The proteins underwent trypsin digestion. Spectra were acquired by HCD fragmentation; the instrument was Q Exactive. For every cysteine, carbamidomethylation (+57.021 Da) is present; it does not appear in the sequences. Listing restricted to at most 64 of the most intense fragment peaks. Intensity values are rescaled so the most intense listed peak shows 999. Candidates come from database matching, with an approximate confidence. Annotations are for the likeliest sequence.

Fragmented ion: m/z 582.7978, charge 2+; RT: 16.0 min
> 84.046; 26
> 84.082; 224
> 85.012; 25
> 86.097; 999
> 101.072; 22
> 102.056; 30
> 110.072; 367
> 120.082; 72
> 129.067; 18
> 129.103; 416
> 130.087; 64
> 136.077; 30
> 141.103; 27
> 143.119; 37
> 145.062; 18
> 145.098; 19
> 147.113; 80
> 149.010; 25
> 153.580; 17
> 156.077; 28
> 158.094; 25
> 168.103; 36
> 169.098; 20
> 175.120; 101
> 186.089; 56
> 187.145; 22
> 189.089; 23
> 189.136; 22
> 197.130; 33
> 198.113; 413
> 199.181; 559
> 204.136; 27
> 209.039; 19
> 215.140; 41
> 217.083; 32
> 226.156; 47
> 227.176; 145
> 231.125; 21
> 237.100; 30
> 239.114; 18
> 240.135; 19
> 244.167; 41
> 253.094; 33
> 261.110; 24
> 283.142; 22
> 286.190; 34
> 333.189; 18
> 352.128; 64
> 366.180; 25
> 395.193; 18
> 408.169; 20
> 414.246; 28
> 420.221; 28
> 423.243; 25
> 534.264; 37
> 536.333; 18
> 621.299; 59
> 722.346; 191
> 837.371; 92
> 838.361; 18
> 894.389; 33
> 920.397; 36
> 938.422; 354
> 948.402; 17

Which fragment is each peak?
175.120 y1 +R, 333.189 y3 +SA, 420.221 y4 +S, 534.264 y5 +N, 621.299 y6 +S, 722.346 y7 +T, 837.371 y8 +D, 938.422 y9 +T, 227.176 b2 +II, 158.094 y1-NH3, 199.181 a2, 187.145 int. IT-CO, 189.089 int. TS, 197.130 int. IT-H2O, 215.140 int. IT, 217.083 int. TD, 86.097 imm(L/I)

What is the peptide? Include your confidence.
IITDTSNSSAR
Match confidence: high
Alternatives: none found

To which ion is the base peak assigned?
The signal at m/z 86.097 corresponds to imm(L/I), namely the immonium ion of leucine or isoleucine.

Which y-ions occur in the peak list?
y1, y3, y4, y5, y6, y7, y8 and y9.

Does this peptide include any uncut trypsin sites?
Missed cleavages: none.